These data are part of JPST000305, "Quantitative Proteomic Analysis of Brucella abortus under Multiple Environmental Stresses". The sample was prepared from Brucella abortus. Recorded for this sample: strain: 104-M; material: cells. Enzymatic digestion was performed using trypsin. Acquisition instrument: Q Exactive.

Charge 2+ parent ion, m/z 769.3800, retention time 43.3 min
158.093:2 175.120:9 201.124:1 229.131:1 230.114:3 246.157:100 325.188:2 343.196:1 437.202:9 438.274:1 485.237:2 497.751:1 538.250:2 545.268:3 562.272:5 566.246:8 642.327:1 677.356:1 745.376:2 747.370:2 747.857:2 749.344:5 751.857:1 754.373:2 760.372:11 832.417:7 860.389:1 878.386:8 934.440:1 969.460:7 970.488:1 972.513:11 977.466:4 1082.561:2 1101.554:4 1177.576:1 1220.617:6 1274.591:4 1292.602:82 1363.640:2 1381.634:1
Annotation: 175.12 y1; 246.16 y2; 972.51 y10; 1101.55 y11; 437.20 b4; 566.25 b5; 1177.58 b12; 1292.60 b13; 1363.64 b14; 158.09 y1-17; 229.13 y2-17; 1274.59 b13-18; 538.25 a5; 760.37 p-18^2; 201.12 int SL
Proposed peptides:
#1 VSLDEPGSGTIVDAR plus a sodium ion in place of a proton (+21.982 Da), site not determined, 0.35